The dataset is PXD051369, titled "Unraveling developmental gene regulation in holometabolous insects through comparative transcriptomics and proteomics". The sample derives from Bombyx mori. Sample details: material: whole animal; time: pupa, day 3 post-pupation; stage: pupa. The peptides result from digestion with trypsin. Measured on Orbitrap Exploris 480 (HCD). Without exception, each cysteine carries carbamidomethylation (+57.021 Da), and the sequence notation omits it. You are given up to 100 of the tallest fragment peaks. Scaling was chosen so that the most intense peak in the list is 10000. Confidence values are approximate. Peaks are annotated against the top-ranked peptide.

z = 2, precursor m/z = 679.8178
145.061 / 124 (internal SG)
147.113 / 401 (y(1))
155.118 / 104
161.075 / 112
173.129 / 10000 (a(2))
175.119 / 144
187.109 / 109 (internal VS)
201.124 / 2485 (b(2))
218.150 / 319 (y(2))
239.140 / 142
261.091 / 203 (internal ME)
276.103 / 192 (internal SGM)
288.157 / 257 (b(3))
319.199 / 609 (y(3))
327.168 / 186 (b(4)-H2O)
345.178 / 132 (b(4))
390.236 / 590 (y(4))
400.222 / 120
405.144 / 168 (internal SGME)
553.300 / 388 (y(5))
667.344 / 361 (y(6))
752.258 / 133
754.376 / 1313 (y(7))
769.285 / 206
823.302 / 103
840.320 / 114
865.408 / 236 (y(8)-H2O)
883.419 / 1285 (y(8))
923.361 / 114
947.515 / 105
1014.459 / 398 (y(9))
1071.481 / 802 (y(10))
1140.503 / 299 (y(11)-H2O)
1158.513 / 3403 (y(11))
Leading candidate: TVSGMESNYATAK
P(correct): 99%
Modified residues: none | Monoisotopic mass: 1357.6184 Da | Error: +2.0 ppm | From protein: Angiotensin-converting enzyme (BmAcer, Q9NDS8) | Protein positions: 130-142 | Measured neutral mass: 1357.621 Da